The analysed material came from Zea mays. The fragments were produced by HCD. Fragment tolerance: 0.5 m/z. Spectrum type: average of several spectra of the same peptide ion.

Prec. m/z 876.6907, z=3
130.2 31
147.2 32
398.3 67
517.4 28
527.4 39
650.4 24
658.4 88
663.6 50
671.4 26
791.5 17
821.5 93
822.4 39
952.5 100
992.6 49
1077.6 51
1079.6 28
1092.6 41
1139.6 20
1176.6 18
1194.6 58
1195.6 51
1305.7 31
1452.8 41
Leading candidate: YM(+15.99)SAEGQYTEEELEMYMENHK (0.99)
Formula: C111H162N26O42S3
Cleavages seen: 9 of 20
Interpreted peaks: 130.2 is y1-NH3 | 147.2 is y1 | 398.3 is y3 or b3 | 527.4 is y4 | 658.4 is y5 | 791.5 is y12^2+ | 821.5 is y6 | 822.4 is y6 isotope | 952.5 is y7 | 1176.6 is b10 or y9-H2O | 1194.6 is y9 | 1195.6 is y9 isotope | 1305.7 is b11 | 1452.8 is y11